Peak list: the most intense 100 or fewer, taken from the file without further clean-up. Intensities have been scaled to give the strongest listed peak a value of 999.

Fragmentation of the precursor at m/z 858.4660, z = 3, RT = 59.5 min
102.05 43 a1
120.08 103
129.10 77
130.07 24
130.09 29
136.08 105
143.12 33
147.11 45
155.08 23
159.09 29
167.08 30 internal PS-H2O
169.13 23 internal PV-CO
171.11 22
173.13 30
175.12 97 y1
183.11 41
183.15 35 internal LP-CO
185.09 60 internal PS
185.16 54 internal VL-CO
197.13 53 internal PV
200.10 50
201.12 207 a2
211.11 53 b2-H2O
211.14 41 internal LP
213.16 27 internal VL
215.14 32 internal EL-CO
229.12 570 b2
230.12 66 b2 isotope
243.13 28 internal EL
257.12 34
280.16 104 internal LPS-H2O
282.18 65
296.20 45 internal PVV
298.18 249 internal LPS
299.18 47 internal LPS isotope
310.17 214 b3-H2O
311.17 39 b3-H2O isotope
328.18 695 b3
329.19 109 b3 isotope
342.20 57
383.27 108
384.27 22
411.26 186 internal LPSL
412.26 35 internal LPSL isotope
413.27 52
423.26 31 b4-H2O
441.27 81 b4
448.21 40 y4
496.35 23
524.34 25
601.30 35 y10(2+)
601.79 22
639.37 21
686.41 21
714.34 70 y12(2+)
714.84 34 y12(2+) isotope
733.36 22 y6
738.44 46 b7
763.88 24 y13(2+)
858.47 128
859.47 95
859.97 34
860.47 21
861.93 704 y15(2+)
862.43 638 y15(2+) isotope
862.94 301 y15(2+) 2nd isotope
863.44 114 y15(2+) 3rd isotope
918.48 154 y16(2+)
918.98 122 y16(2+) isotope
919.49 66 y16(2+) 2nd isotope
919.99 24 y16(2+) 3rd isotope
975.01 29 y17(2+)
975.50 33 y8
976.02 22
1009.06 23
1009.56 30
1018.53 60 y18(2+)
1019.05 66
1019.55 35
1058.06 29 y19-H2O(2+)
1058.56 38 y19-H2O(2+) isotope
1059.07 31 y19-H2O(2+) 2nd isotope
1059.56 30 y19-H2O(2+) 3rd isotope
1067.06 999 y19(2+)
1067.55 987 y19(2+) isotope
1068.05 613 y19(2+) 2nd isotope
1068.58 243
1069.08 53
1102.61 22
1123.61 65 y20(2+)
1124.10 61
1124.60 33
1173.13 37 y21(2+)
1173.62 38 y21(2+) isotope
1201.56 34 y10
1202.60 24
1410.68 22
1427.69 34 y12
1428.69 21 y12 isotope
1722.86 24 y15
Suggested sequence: EVVLPSLIPVVPEPELERESGER 0.99
Modifications: none | Molecular formula: C114H189N29O38 | Calculated monoisotopic mass: 2572.3748 Da | Error: +0.5 ppm | Neutral mass: 2572.376 Da | Residues the ladder does not order: E1-V2, P9-V10, P12-E13, P14-E15, L16-E17, R18-E19, S20-E22

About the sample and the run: Organism: Arabidopsis thaliana. Recorded for this sample: strain: Col-0; material: seedling nuclei; time: 15-day-old seedlings; medium: MS medium with 1% sucrose; extract: nuclear protein extract. Enzymatic digestion was performed using trypsin. Mass spectrometer used: Q Exactive Plus.